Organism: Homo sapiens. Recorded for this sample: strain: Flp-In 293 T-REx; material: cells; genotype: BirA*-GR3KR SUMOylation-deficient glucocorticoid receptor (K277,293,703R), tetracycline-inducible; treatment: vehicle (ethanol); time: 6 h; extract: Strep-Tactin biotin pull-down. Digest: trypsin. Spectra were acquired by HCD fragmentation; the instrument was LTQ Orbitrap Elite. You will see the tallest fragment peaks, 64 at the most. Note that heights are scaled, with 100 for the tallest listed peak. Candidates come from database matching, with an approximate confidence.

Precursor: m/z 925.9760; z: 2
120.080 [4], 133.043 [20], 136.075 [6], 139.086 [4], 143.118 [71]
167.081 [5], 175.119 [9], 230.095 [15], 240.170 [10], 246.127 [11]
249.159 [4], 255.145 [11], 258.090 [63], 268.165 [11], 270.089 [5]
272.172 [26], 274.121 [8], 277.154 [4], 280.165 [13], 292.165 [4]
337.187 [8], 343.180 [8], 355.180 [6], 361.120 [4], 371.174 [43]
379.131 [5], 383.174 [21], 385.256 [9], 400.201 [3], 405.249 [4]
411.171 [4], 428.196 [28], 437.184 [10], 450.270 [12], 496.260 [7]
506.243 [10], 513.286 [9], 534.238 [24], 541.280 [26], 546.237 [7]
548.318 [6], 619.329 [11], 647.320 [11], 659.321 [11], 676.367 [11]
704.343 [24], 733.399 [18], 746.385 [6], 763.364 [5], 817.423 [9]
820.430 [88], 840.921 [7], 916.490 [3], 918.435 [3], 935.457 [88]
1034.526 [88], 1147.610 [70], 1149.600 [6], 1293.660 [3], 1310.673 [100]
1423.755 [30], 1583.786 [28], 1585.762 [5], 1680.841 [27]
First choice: [Carbamidomethyl]-LPC[Carbamidomethyl]IYLVDSGGAYLPR (80%)
Neutral mass: 1849.937 Da
Ions assigned: 175.119 [y1], 272.172 [y2], 385.256 [y3], 548.318 [y4], 733.399 [y7], 820.430 [y8], 935.457 [y9], 1034.526 [y10], 1147.610 [y11], 1310.673 [y12], 1423.755 [y13], 1583.786 [y14], 1680.841 [y15], 840.921 [y15^2], 268.165 [b2], 428.196 [b3], 541.280 [b4], 704.343 [b5], 817.423 [b6], 916.490 [b7], 255.145 [y2-NH3], 918.435 [y9-NH3], 647.320 [y12-NH3^2], 143.118 [a1], 240.170 [a2], 400.201 [a3], 513.286 [a4], 230.095 [PC[Carbamidomethyl]-CO internal], 246.127 [C[Carbamidomethyl]I-CO internal], 249.159 [IY-CO internal], 258.090 [PC[Carbamidomethyl] internal], 274.121 [C[Carbamidomethyl]I internal], 277.154 [IY internal], 371.174 [PC[Carbamidomethyl]I internal], 437.184 [C[Carbamidomethyl]IY internal], 534.238 [PC[Carbamidomethyl]IY internal], 746.385 [PC[Carbamidomethyl]IYLV internal], 133.043 [imm. C(cam)], 136.075 [imm. Y]